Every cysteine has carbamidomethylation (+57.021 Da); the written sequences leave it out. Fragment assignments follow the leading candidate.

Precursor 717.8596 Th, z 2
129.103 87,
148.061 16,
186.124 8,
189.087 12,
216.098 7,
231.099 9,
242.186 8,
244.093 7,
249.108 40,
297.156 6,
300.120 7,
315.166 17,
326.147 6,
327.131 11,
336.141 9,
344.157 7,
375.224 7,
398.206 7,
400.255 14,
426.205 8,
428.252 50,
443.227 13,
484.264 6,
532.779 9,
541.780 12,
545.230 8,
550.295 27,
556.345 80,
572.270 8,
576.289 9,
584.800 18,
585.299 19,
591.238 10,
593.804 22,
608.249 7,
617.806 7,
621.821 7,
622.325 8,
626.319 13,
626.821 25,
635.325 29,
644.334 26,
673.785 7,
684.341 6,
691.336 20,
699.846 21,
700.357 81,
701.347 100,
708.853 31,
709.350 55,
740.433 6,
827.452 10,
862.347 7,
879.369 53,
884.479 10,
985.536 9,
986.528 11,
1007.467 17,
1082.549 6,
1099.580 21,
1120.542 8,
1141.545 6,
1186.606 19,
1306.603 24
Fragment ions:
148.061: y1
186.124: b2
189.087: int(ST)
216.098: int(TN)
231.099: y2-H2O
242.186: int(IK)
249.108: y2
297.156: b3-H2O
315.166: b3
336.141: y3
400.255: a4
428.252: b4
484.264: b10-H2O++
541.780: b11-NH3++
550.295: b11++
556.345: b5
584.800: b12-H2O++
585.299: b12-NH3++
593.804: b12++
608.249: y6
635.325: b13-H2O++
644.334: b13++
708.853: prec-H2O++
709.350: prec-NH3++
740.433: b7
827.452: b8
862.347: y9-NH3
879.369: y9
884.479: b9
985.536: b10
1007.467: y10
1082.549: b11-NH3
1099.580: b11
1120.542: y11
1186.606: b12
1306.603: y13
Peptide matches:
1) KGEIKPSSGTNSTE, 99%
Formula: C58H99N17O25
Matched intensity: 58%
Backbone bonds with an ion: 12 of 13
Protein match: 5'-3' exoribonuclease 1 (XRN1, P22147)
Position in protein: 1494-1507
Observed mass: 1433.705 Da

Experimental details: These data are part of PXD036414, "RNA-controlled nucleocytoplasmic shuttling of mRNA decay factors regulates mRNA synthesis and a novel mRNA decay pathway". Taxonomy: Saccharomyces cerevisiae. Sample details: treatment: anti-FLAG pull-down (bait Xrn1-FLAG); extract: SDS-PAGE in-gel tryptic digest. Protease for the digest: trypsin. Which instrument and fragmentation? Q Exactive and HCD.